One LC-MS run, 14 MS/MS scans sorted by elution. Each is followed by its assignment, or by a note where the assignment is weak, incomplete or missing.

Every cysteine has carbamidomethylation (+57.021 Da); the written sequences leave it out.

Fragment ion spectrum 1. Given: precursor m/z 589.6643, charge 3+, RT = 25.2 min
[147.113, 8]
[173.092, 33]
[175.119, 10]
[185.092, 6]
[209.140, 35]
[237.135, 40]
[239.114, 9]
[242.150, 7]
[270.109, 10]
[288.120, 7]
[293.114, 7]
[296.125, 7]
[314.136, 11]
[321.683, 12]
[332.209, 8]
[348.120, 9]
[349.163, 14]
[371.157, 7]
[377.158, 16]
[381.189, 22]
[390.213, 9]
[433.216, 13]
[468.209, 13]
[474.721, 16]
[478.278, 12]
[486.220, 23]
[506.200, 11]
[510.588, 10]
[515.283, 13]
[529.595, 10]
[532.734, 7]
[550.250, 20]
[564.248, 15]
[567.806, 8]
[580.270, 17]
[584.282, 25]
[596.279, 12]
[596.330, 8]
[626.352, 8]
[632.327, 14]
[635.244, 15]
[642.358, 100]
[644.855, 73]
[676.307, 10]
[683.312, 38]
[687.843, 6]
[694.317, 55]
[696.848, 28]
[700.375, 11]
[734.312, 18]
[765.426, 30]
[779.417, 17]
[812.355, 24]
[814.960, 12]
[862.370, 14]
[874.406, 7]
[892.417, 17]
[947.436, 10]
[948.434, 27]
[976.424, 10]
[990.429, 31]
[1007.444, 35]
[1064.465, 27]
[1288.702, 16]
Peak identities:
| m/z | ion |
|---|---|
| 147.113 | y1 |
| 209.140 | a2 |
| 237.135 | b2 |
| 332.209 | b3-H2O |
| 478.278 | b4 |
| 515.283 | y5 |
| 596.330 | y11++ |
| 626.352 | b11++ |
| 644.855 | y12++ |
| 700.375 | y13-NH3++ |
| 765.426 | y14++ |
| 814.960 | y15++ |
| 1288.702 | y12 |
Sequences that fit: {"HVLQPPPRPTQPPSSK isolated at M+1": "85%"}
Monoisotopic mass: 1764.9635 Da
Bond coverage: 6 of 15

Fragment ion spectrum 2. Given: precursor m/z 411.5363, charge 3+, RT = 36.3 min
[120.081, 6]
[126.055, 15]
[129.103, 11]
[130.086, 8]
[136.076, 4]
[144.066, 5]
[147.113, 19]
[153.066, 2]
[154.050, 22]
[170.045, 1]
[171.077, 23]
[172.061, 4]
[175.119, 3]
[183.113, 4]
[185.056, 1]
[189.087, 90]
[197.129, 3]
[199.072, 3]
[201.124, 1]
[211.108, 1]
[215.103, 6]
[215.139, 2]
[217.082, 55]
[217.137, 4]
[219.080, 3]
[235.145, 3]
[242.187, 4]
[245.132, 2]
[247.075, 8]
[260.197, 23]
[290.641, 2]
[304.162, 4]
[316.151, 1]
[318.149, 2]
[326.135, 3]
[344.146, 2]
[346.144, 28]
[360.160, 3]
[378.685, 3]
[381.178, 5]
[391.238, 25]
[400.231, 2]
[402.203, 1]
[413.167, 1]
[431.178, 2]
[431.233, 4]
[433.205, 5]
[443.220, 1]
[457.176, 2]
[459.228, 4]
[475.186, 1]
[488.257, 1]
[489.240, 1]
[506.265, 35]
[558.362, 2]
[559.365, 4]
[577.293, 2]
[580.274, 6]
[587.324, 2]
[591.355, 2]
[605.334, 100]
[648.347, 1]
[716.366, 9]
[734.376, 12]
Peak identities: no ion series assigned
Sequences that fit: no confident match

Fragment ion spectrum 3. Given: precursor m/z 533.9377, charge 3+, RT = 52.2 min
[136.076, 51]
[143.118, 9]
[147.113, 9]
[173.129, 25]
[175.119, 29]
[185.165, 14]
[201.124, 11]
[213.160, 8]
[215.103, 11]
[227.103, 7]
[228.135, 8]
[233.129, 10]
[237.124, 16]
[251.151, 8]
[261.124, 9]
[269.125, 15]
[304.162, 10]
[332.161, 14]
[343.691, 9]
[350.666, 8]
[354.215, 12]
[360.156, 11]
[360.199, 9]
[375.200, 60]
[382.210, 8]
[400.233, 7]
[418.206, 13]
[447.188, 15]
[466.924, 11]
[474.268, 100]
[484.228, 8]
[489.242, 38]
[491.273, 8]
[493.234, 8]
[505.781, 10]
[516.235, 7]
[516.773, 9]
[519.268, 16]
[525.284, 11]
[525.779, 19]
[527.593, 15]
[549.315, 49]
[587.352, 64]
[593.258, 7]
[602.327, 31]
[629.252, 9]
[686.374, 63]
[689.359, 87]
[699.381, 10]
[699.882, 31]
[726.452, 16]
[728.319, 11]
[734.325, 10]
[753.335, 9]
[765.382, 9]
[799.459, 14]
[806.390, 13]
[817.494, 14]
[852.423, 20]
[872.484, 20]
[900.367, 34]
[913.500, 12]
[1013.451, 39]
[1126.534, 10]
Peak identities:
| m/z | ion |
|---|---|
| 136.076 | Y immonium |
| 175.119 | y1 |
| 233.129 | a2 |
| 261.124 | b2 |
| 304.162 | y2 |
| 375.200 | y3 |
| 474.268 | y4 |
| 587.352 | y5 |
| 629.252 | b5 |
| 728.319 | b6 |
| 872.484 | y8 |
| 900.367 | b8 |
| 1013.451 | b9 |
| 1126.534 | b10 |
Sequences that fit: {"YPHCAVN[+0.9840]GLLVAER": "98%"}
Monoisotopic mass: 1598.7875 Da
Bond coverage: 9 of 13

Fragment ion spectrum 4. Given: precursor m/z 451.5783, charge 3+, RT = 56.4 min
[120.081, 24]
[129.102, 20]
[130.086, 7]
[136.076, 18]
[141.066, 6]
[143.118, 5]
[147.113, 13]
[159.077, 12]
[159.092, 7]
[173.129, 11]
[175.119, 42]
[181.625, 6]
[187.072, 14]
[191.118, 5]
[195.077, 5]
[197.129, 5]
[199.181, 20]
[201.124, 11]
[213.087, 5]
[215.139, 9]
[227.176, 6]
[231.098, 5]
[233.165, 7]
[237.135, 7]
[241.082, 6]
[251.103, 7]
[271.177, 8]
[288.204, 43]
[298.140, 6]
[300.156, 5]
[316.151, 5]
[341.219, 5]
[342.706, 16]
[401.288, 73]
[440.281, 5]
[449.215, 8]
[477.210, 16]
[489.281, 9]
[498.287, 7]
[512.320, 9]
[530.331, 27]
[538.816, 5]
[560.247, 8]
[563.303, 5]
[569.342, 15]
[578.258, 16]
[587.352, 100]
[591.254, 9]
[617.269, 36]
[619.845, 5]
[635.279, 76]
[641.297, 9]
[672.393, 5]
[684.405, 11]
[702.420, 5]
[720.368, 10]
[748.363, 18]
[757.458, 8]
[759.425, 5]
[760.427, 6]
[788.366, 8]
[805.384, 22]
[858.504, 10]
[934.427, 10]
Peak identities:
| m/z | ion |
|---|---|
| 141.066 | internal TG-H2O |
| 159.077 | internal TG |
| 175.119 | y1 |
| 187.072 | internal GE |
| 199.181 | internal LL-CO |
| 227.176 | internal LL |
| 231.098 | a2 |
| 237.135 | internal VH |
| 241.082 | b2-H2O |
| 271.177 | y2-NH3 |
| 288.204 | y2 |
| 300.156 | internal LGE |
| 401.288 | y3 |
| 477.210 | b4-H2O |
| 489.281 | y9-H2O++ |
| 498.287 | y9++ |
| 512.320 | y4-H2O |
| 530.331 | y4 |
| 538.816 | y10-H2O++ |
| 569.342 | y5-H2O |
| 578.258 | b5-H2O |
| 587.352 | y5 |
| 635.279 | b6-H2O |
| 748.363 | b7-H2O |
| 757.458 | y7 |
| 805.384 | b8-H2O |
| 858.504 | y8 |
| 934.427 | b9-H2O |
Sequences that fit: {"EEVHTGLGELLR": "99%"}
Monoisotopic mass: 1351.7096 Da
Bond coverage: 8 of 11
Cleavage: one end was not made by the enzyme

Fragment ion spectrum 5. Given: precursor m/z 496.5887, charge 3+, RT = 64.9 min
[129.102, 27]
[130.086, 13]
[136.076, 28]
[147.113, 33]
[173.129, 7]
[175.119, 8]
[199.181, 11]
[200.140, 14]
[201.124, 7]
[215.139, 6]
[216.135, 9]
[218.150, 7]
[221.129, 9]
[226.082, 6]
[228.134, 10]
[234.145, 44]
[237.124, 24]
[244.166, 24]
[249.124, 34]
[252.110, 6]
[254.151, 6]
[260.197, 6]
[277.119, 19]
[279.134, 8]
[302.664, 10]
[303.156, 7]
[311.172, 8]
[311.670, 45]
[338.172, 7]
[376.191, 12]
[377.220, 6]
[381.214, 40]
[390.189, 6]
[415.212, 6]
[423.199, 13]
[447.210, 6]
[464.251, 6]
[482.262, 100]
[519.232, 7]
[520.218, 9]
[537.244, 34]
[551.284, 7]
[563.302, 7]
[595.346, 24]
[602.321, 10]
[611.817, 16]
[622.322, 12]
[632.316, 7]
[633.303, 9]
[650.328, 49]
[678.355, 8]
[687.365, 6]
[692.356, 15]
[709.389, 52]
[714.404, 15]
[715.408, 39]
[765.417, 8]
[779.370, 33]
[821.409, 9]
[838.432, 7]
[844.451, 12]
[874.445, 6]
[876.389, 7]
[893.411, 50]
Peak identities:
| m/z | ion |
|---|---|
| 129.102 | y1-H2O |
| 130.086 | y1-NH3 |
| 147.113 | y1 |
| 200.140 | internal NL-CO |
| 215.139 | internal IT |
| 216.135 | y2-H2O |
| 221.129 | internal TF-CO |
| 228.134 | internal NL |
| 234.145 | y2 |
| 249.124 | internal TF |
| 252.110 | internal HN |
| 381.214 | y3 |
| 390.189 | b7++ |
| 423.199 | b4 |
| 447.210 | b8++ |
| 464.251 | y4-H2O |
| 482.262 | y4 |
| 519.232 | b5-H2O |
| 520.218 | b5-NH3 |
| 537.244 | b5 |
| 595.346 | y5 |
| 632.316 | b6-H2O |
| 633.303 | b6-NH3 |
| 650.328 | b6 |
| 678.355 | y12-NH3++ |
| 692.356 | y6-NH3 |
| 709.389 | y6 |
| 779.370 | b7 |
| 821.409 | y7-NH3 |
| 838.432 | y7 |
| 876.389 | b8-NH3 |
| 893.411 | b8 |
Sequences that fit: {"N[+0.9840]GIHNLENITFSK": "90%"}
Monoisotopic mass: 1486.7416 Da
Bond coverage: 9 of 12

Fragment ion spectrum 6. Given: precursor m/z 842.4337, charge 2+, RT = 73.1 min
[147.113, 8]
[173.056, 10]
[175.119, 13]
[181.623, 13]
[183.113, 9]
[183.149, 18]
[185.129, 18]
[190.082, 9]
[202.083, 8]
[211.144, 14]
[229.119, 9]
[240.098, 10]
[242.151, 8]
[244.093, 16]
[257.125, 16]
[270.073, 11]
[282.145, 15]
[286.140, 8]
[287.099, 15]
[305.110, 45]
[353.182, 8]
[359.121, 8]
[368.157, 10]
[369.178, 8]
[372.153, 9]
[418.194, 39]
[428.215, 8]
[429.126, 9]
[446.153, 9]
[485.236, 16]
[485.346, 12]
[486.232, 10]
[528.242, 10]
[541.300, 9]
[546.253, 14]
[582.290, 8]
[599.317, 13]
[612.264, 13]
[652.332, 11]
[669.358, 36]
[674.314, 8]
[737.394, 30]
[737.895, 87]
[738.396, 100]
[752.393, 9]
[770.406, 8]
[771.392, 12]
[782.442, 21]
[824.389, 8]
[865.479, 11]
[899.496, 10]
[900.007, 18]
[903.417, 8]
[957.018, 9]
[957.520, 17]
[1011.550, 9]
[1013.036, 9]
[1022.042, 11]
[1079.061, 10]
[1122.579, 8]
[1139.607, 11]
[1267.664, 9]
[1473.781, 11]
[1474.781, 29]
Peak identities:
| m/z | ion |
|---|---|
| 173.056 | y2-NH3 |
| 185.129 | b2 |
| 190.082 | y2 |
| 287.099 | y3-NH3 |
| 528.242 | y5-NH3 |
| 541.300 | b5 |
| 652.332 | b6-NH3 |
| 669.358 | b6 |
| 782.442 | b7 |
| 865.479 | b8-H2O |
| 1011.550 | b9 |
| 1122.579 | b10-NH3 |
| 1139.607 | b10 |
| 1267.664 | b11 |
Sequences that fit: {"LAIDQQLTQQQLNGN": "90%"}
Monoisotopic mass: 1682.8588 Da
Bond coverage: 8 of 14

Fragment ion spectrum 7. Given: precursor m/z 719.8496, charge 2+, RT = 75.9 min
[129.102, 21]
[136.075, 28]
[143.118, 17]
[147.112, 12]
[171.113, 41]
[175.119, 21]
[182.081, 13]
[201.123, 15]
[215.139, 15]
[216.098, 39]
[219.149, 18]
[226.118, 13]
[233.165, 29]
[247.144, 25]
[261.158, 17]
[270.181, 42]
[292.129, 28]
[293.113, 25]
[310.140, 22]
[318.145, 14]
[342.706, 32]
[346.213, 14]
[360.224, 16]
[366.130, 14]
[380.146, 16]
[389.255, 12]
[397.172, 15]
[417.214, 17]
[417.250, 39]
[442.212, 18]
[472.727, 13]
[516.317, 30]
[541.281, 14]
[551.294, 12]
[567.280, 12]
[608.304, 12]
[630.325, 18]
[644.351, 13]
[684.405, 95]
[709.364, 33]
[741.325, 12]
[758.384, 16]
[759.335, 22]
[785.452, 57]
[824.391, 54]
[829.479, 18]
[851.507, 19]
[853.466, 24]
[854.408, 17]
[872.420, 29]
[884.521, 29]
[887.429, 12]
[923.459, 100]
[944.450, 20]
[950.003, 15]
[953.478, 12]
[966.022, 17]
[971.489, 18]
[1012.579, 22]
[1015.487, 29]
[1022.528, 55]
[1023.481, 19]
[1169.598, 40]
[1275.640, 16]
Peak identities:
| m/z | ion |
|---|---|
| 136.075 | Y immonium |
| 182.081 | y1 |
| 215.139 | b2 |
| 292.129 | y2-H2O |
| 293.113 | y2-NH3 |
| 310.140 | y2 |
| 380.146 | y3-NH3 |
| 397.172 | y3 |
| 567.280 | y5 |
| 741.325 | b7-H2O |
| 759.335 | b7 |
| 854.408 | b8-H2O |
| 872.420 | b8 |
| 953.478 | b9-H2O |
| 971.489 | b9 |
Sequences that fit: {"LTESPCALVASQY": "99%"}
Monoisotopic mass: 1437.6810 Da
Bond coverage: 7 of 12
Cleavage: one end was not made by the enzyme

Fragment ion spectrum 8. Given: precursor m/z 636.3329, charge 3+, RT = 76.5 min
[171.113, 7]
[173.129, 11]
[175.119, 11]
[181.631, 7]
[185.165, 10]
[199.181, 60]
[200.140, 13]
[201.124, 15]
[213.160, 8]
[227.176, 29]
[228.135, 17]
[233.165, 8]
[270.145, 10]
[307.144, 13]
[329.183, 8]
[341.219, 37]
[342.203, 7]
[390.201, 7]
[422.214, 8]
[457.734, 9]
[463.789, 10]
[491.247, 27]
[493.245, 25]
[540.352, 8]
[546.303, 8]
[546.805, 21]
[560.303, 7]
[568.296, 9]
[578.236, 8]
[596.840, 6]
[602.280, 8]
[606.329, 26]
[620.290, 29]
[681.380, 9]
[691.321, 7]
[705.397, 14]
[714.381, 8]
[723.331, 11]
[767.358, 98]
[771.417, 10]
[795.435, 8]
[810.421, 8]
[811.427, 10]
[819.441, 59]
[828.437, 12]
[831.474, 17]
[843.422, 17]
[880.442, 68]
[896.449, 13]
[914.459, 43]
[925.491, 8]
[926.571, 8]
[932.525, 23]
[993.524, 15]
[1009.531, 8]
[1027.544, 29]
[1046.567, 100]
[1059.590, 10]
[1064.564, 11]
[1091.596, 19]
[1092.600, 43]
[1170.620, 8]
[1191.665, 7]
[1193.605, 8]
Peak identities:
| m/z | ion |
|---|---|
| 173.129 | internal SL-CO |
| 199.181 | internal LI-CO |
| 200.140 | internal KA |
| 201.124 | internal SL |
| 227.176 | internal LI |
| 329.183 | b3 |
| 390.201 | y3 |
| 422.214 | b8++ |
| 457.734 | b9++ |
| 491.247 | y4 |
| 602.280 | y5-H2O |
| 620.290 | y5 |
| 714.381 | b7 |
| 767.358 | y6 |
| 843.422 | b8 |
| 880.442 | y7 |
| 896.449 | b9-H2O |
| 914.459 | b9 |
| 993.524 | y8 |
| 1009.531 | b10-H2O |
| 1027.544 | b10 |
| 1064.564 | y9 |
| 1193.605 | y10 |
Sequences that fit: {"EKAANSLEALIFETQDK": "75%"}

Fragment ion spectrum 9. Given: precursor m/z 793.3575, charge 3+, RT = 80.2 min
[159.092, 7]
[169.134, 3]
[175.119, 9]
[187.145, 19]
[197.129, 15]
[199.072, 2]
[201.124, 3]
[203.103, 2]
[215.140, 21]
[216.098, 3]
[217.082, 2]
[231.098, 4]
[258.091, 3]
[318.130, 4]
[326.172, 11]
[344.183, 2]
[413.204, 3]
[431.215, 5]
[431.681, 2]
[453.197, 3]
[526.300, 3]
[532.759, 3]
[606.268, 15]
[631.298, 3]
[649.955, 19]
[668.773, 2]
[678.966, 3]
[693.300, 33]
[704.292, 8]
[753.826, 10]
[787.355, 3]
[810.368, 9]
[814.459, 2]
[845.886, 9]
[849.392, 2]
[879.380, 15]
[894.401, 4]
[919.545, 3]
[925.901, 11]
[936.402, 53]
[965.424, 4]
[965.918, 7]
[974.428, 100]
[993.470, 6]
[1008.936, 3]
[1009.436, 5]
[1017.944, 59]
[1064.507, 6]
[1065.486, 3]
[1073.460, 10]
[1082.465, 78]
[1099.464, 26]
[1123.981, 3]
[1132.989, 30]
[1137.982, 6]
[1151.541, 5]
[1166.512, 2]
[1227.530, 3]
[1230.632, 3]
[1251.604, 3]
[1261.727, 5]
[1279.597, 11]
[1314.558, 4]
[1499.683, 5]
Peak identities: no ion series assigned
Sequences that fit: no confident match

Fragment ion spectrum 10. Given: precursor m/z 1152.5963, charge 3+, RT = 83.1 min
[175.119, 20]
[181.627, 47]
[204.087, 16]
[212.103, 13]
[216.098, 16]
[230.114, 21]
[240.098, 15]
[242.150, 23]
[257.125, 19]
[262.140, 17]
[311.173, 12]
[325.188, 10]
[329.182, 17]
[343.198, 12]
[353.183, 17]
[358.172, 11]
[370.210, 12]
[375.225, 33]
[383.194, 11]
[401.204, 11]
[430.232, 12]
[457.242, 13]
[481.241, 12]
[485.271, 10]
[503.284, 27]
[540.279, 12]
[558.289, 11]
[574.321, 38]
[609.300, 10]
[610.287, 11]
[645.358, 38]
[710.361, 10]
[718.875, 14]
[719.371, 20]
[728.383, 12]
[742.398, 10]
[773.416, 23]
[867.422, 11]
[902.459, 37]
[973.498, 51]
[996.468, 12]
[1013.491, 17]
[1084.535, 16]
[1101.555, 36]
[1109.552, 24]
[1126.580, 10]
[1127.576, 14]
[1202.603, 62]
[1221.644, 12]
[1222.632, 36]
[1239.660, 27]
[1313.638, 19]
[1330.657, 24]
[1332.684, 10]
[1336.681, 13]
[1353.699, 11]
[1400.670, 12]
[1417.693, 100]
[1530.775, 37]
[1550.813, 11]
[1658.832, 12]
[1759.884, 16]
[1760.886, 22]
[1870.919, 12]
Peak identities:
| m/z | ion |
|---|---|
| 212.103 | internal QT-H2O |
| 216.098 | internal NT |
| 230.114 | internal QT |
| 240.098 | b2-NH3 |
| 242.150 | internal QL |
| 257.125 | b2 |
| 262.140 | y2 |
| 311.173 | internal INT-H2O |
| 325.188 | internal TLQ-H2O |
| 329.182 | internal INT |
| 343.198 | internal TLQ |
| 353.183 | b3-NH3 |
| 358.172 | internal QTQ |
| 370.210 | b3 |
| 375.225 | y3 |
| 430.232 | internal TQLS |
| 457.242 | internal NTLQ |
| 481.241 | b4-NH3 |
| 485.271 | y4-H2O |
| 503.284 | y4 |
| 574.321 | y5 |
| 609.300 | b5-H2O |
| 610.287 | b5-NH3 |
| 645.358 | y6 |
| 718.875 | b12-H2O++ |
| 719.371 | b12-NH3++ |
| 773.416 | y7 |
| 867.422 | b7-NH3 |
| 902.459 | y8 |
| 973.498 | y9 |
| 996.468 | b8-NH3 |
| 1013.491 | b8 |
| 1084.535 | y10-NH3 |
| 1101.555 | y10 |
| 1109.552 | b9-NH3 |
| 1126.580 | b9 |
| 1127.576 | b9 13C |
| 1202.603 | y11 |
| 1221.644 | y22++ |
| 1222.632 | b10-NH3 |
| 1239.660 | b10 |
| 1313.638 | y12-NH3 |
| 1330.657 | y12 |
| 1332.684 | b23-H2O++ |
| 1336.681 | b11-NH3 |
| 1353.699 | b11 |
| 1400.670 | y13-NH3 |
| 1417.693 | y13 |
| 1530.775 | y14 |
| 1550.813 | b13-NH3 |
| 1658.832 | y15 |
| 1759.884 | y16 |
| 1760.886 | y16 13C |
| 1870.919 | y17-NH3 |
Sequences that fit: {"QQLQEKEELINTLQTQLSQTQAEQAAQLDK isolated at M+1": "95%"}
Monoisotopic mass: 3453.7587 Da
Bond coverage: 21 of 29

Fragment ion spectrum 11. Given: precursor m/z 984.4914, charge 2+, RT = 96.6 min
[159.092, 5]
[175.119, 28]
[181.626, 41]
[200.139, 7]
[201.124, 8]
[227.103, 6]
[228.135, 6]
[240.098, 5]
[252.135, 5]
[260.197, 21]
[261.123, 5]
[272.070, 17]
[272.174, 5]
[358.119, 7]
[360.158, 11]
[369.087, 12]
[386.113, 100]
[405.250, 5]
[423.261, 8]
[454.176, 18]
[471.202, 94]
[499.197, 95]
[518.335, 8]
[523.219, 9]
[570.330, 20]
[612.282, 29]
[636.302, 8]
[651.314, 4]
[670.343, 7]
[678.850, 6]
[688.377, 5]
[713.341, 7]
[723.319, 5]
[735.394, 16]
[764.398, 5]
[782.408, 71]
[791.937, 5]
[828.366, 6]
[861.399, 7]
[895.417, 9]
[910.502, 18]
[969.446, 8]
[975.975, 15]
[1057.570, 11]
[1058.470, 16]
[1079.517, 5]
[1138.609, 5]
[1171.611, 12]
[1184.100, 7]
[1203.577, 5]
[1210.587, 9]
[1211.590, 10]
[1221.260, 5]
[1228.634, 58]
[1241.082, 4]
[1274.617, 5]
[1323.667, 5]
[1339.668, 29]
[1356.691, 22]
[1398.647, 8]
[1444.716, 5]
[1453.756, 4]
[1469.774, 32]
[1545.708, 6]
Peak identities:
| m/z | ion |
|---|---|
| 200.139 | internal NI-CO |
| 228.135 | internal NI |
| 260.197 | y2 |
| 272.070 | b2 |
| 358.119 | a3 |
| 360.158 | internal PDF |
| 369.087 | b3-NH3 |
| 386.113 | b3 |
| 405.250 | y3-H2O |
| 423.261 | y3 |
| 471.202 | a4 |
| 499.197 | b4 |
| 523.219 | internal PDFY |
| 570.330 | y4 |
| 612.282 | b5 |
| 636.302 | internal PDFYL |
| 670.343 | y11-NH3++ |
| 678.850 | y11++ |
| 723.319 | b6-NH3 |
| 735.394 | y12++ |
| 764.398 | y6-H2O |
| 782.408 | y6 |
| 791.937 | y13++ |
| 910.502 | y7 |
| 975.975 | precursor-NH3++ |
| 1057.570 | y8 |
| 1058.470 | b9 |
| 1171.611 | y9 |
| 1228.634 | y10 |
| 1339.668 | y11-NH3 |
| 1356.691 | y11 |
| 1398.647 | b12 |
| 1469.774 | y12 |
| 1545.708 | b13 |
Sequences that fit: {"CQ[-17.0265]NILQGNFKPDFYLK": "50%", "CQN[-17.0265]ILQGNFKPDFYLK": "20%"}

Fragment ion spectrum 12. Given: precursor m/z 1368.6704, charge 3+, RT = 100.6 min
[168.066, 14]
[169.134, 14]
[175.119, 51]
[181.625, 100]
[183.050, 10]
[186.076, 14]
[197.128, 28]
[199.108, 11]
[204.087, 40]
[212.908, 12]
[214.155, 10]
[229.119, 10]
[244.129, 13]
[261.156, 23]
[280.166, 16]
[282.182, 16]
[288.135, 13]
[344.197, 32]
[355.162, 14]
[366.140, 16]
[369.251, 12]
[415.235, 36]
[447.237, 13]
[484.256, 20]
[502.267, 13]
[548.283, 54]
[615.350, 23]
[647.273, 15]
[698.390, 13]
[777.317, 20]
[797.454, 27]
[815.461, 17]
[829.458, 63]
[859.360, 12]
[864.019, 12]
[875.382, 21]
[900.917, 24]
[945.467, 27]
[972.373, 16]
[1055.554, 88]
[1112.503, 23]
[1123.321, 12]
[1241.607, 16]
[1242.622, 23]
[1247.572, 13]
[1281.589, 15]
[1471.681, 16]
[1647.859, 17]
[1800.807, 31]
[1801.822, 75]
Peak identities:
| m/z | ion |
|---|---|
| 244.129 | y2-NH3 |
| 261.156 | y2 |
| 280.166 | b3-H2O |
| 282.182 | internal PAI |
| 344.197 | internal PVF |
| 415.235 | y7++ |
| 447.237 | y3 |
| 502.267 | internal PVFAS |
| 548.283 | y4 |
| 615.350 | b6 |
| 647.273 | internal PSDM[+15.9949]TV |
| 797.454 | b8-H2O |
| 815.461 | b8 |
| 829.458 | y7 |
| 900.917 | y16++ |
| 1055.554 | y9 |
| 1241.607 | y11 |
Sequences that fit: {"VTPVFASIPSDM[+15.9949]TVEVGTNVQLPCSSQGEPEPAITWNK isolated at M+2": "50%", "VTPVFASIP[+15.9949]SDMTVEVGTNVQLPCSSQGEPEPAITWNK isolated at M+2": "10%"}

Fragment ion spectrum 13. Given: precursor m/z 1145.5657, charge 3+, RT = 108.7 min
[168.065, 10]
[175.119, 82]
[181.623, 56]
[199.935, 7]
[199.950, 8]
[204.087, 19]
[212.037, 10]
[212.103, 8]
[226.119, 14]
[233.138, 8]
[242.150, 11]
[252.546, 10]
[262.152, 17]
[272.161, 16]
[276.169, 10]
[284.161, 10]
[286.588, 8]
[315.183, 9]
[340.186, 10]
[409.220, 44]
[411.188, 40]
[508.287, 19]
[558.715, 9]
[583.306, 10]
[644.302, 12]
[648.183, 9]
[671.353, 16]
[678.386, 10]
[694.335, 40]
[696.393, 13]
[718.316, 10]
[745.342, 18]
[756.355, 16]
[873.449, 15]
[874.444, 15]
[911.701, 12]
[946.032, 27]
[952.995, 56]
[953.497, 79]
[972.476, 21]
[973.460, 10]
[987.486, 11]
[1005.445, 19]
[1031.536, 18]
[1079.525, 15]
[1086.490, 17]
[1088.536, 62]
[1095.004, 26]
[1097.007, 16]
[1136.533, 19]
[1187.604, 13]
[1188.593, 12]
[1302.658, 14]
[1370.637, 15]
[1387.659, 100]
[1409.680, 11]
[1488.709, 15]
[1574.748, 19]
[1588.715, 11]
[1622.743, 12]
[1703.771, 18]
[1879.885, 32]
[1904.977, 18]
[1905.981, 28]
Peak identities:
| m/z | ion |
|---|---|
| 175.119 | y1 |
| 226.119 | internal PAG |
| 262.152 | y2 |
| 409.220 | y3 |
| 508.287 | y4 |
| 583.306 | internal PDGSLL |
| 671.353 | y5 |
| 873.449 | y7 |
| 987.486 | y8 |
| 1031.536 | b10 |
| 1088.536 | y9 |
| 1187.604 | y10 |
| 1574.748 | y14 |
| 1703.771 | y15 |
Sequences that fit: {"LSFTPDGSLLLTPAGCVESGENVTNTTYVFSR isolated at M+2": "90%"}
Monoisotopic mass: 3431.6555 Da
Bond coverage: 12 of 31

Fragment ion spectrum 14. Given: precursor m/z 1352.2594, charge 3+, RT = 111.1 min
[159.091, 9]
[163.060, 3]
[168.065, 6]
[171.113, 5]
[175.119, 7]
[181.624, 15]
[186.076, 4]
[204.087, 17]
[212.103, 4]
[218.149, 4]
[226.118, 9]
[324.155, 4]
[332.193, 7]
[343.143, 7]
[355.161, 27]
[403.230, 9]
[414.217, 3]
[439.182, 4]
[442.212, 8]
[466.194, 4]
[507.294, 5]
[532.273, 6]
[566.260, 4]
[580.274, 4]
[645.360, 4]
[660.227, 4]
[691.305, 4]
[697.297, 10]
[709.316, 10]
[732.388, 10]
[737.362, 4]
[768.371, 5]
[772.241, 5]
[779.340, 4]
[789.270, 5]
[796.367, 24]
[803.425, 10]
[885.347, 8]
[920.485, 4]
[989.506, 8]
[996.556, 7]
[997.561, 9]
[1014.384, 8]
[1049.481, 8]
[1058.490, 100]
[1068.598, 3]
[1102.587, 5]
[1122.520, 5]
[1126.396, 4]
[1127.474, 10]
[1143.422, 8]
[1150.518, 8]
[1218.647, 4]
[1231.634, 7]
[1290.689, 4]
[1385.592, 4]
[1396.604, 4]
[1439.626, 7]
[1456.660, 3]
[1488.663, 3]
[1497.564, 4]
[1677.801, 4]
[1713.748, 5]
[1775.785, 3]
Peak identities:
| m/z | ion |
|---|---|
| 159.091 | W immonium |
| 212.103 | internal PN |
| 218.149 | y2 |
| 226.118 | internal PQ |
| 324.155 | internal PPE |
| 332.193 | y3 |
| 343.143 | internal PNM |
| 355.161 | internal EPQ |
| 403.230 | y4 |
| 439.182 | internal PPED |
| 442.212 | internal PNMV |
| 532.273 | y5 |
| 566.260 | internal PQEPN |
| 580.274 | internal PQEPQ |
| 645.360 | y6 |
| 660.227 | b5 |
| 697.297 | internal PQEPNM |
| 709.316 | internal PQEPQE |
| 732.388 | y7 |
| 772.241 | b6-NH3 |
| 789.270 | b6 |
| 803.425 | y8 |
| 989.506 | y9 |
| 1014.384 | b8 |
| 1049.481 | y19-H2O++ |
| 1058.490 | y19++ |
| 1102.587 | y10 |
| 1126.396 | b9-NH3 |
| 1143.422 | b9 |
| 1231.634 | y11 |
| 1677.801 | y15 |
| 1775.785 | y16-NH3 |
Sequences that fit: {"DNWEDEPQEPQEPNMVPPEDTETDELWASLEANAK isolated at M+1": "95%"}
Monoisotopic mass: 4052.7382 Da
Bond coverage: 16 of 34

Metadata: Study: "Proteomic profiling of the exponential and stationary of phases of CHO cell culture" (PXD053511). Sample source (organism): Cricetulus griseus. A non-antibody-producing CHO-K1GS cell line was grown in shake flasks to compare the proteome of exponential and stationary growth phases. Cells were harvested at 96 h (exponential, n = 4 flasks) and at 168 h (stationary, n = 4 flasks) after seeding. Protease: trypsin. Acquired on Orbitrap Eclipse with HCD.